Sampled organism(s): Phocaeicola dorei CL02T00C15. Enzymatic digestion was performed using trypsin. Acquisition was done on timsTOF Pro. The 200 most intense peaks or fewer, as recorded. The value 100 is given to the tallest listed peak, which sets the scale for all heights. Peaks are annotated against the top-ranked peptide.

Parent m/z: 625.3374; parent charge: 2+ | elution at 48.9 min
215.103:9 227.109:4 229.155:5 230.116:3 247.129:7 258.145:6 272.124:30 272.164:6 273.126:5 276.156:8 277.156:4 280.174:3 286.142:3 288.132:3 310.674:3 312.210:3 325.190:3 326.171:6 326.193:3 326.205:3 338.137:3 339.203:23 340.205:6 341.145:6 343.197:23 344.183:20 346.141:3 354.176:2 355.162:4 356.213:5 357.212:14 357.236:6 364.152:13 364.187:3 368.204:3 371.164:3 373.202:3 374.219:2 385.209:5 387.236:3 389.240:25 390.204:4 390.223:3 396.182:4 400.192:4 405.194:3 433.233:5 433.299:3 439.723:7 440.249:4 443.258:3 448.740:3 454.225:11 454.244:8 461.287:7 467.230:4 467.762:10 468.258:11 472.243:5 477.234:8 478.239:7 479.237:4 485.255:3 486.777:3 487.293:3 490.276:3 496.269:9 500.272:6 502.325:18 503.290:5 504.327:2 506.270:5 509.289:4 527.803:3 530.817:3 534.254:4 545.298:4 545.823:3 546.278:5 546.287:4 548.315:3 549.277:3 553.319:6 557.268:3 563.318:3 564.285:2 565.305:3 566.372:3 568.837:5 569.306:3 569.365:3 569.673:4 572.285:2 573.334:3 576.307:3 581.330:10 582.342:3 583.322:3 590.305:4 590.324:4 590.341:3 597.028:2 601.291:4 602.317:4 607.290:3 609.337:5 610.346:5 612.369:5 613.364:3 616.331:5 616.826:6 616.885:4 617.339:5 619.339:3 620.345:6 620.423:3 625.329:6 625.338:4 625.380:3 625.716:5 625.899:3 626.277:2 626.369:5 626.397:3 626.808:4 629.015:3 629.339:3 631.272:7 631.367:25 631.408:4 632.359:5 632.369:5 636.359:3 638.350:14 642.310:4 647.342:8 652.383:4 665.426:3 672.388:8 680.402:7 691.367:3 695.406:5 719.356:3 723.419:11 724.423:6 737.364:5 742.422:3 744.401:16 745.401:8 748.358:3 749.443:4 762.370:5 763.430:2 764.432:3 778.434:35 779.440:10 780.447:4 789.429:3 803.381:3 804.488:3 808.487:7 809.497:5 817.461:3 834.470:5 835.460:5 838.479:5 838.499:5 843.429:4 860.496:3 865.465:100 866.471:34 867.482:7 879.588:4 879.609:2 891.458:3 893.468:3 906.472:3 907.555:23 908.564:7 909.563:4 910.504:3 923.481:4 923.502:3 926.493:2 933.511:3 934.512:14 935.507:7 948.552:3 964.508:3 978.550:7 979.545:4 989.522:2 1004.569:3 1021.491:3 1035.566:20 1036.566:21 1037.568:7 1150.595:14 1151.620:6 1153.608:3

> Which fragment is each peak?
276.16 y_2+ +EK, 389.24 y_3+ +L, 502.33 y_4+ +I, 631.37 y_5+ +E, 778.43 y_6+ +F, 865.47 y_7+ +S, 433.23 y_7++, 978.55 y_8+ +L, 1035.57 y_9+ +G, 1150.60 y_10+ +D, 215.10 b_2+ +VD, 272.12 b_3+ +G, 385.21 b_4+ +L, 472.24 b_5+ +S, 748.36 b_7+ +FE, 258.15 y_2-H2O+, 613.36 y_5-H2O+, 509.29 y_9-H2O++, 454.23 b_5-H2O+, 601.29 b_6-H2O+, 843.43 b_8-H2O+, 357.21 a_4+, 616.33 precursor-H2O++, 616.83 precursor-NH3++, 625.34 precursor++, 286.14 internal DGL, 346.14 internal SFE-H2O, 364.15 internal SFE, 390.20 internal FEI, 477.23 internal LSFE, 503.29 internal FEIL, 273.13 b_3+ isotope, 632.37 y_5+ isotope, 779.44 y_6+ isotope, 780.45 y_6+ 2nd isotope, 866.47 y_7+ isotope, 867.48 y_7+ 2nd isotope, 1036.57 y_9+ isotope, 1037.57 y_9+ 2nd isotope

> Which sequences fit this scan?
VDGLSFEILEK
Conf.: near certain, 99%
Runners-up: -

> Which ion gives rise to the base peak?
Ion: y_7+. m/z: 865.465. Corresponds to the last 7 residues (SFEILEK), charge 1+.